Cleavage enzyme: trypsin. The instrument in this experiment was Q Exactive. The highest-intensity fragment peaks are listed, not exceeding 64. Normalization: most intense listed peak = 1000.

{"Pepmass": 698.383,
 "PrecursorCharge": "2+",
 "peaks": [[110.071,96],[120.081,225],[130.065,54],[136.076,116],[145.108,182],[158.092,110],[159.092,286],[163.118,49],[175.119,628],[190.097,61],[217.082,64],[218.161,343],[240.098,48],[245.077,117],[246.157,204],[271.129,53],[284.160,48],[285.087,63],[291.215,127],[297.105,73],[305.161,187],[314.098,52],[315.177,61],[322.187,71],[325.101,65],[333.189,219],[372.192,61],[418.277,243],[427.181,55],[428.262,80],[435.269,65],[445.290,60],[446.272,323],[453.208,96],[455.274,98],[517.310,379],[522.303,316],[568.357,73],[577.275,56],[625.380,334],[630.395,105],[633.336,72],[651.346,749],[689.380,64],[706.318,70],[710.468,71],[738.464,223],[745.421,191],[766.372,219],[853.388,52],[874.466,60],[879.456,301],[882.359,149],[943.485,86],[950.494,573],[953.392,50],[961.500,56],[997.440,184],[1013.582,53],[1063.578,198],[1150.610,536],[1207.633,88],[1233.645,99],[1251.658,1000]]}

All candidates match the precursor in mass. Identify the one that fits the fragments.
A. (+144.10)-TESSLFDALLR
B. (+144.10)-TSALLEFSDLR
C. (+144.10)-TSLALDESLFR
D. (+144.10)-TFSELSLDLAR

(+144.10)-TSLALDESLFR, candidate C. Per candidate, the matched b and y ions number 3 for A, 9 for B, 18 for C and 3 for D.

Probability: 0.99
Fragment ions: {"F immonium": 120.081, "tag ion": 145.108, "y1-17": 158.092, "y1": 175.119, "int(ES)": 217.082, "a1": 218.161, "int(DE)": 245.077, "b1": 246.157, "y2-17": 305.161, "b2-18": 315.177, "y2": 322.187, "b2": 333.189, "a3": 418.277, "b3-18": 428.262, "y3": 435.269, "b3": 446.272, "b4": 517.310, "y4": 522.303, "b5": 630.395, "y5-18": 633.336, "y5": 651.346, "parent-18^2+": 689.380, "b6": 745.421, "y6": 766.372, "b7": 874.466, "y7": 879.456, "b8-18": 943.485, "y8": 950.494, "b8": 961.500, "y9": 1063.578, "y10": 1150.610}